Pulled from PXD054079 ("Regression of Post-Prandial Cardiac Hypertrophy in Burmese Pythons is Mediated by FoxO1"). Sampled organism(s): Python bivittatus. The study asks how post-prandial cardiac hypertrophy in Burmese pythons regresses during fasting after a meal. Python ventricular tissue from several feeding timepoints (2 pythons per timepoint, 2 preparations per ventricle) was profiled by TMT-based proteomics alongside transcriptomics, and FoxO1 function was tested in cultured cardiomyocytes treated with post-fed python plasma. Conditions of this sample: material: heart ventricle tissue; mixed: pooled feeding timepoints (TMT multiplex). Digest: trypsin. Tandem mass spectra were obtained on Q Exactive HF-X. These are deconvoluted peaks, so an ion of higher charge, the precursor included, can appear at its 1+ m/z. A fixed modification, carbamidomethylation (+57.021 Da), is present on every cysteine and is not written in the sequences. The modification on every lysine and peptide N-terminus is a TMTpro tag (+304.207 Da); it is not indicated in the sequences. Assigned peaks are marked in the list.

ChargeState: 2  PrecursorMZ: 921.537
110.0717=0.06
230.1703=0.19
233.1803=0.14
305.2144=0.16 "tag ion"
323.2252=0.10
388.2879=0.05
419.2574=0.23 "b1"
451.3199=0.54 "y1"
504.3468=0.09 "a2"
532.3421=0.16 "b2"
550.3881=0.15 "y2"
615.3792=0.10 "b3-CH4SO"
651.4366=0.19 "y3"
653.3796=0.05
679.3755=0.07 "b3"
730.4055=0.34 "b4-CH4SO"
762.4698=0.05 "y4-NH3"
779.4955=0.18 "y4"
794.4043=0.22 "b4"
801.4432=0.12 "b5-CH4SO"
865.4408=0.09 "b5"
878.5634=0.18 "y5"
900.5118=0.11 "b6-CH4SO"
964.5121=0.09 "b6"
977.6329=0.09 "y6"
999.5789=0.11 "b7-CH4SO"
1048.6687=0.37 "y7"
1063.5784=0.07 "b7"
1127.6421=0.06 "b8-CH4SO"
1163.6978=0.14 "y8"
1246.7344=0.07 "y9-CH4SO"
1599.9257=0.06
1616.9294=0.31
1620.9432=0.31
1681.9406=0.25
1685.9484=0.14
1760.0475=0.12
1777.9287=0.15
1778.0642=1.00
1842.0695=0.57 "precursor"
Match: NLM[+15.9949]N[+0.9840]AVVQTVK, probability 0.99
Mods: oxidation on M3 and deamidation on N4 | Chemical formula: C68[13C]14H142N16[15N]4O24S | Bond coverage: 10 of 10 | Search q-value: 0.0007 | Residues whose order the peaks leave open: none